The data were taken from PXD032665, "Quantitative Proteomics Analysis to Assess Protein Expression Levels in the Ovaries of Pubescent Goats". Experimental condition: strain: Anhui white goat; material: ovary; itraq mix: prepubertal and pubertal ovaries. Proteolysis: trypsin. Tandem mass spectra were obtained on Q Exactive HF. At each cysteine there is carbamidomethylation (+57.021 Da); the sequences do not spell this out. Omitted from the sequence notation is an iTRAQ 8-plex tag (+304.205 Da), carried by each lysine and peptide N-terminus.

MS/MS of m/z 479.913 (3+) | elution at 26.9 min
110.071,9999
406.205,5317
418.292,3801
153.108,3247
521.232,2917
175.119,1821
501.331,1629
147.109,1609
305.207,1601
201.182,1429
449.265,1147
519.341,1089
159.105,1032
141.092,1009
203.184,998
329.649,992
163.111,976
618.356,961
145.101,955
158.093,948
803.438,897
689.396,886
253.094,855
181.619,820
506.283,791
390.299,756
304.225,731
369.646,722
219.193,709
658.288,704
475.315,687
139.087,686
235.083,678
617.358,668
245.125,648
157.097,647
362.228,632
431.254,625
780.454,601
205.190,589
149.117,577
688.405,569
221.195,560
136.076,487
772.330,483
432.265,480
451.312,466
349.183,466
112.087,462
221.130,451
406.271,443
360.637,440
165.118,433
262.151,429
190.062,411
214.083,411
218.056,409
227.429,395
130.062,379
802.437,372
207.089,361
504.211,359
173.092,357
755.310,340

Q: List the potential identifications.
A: LTFNHDGSSR
Confidence: 0.99

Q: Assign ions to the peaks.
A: 175.119 = y1 | 262.151 = y2 | 349.183 = y3 | 406.205 = y4 | 521.232 = y5 | 658.288 = y6 | 329.649 = y6^2 | 772.330 = y7 | 418.292 = b1 | 519.341 = b2 | 780.454 = b4 | 158.093 = y1-17 | 245.125 = y2-17 | 504.211 = y5-17 | 755.310 = y7-17 | 501.331 = b2-18 | 390.299 = a1 | 253.094 = internal HD | 110.071 = immonium H | 112.087 = immonium R-17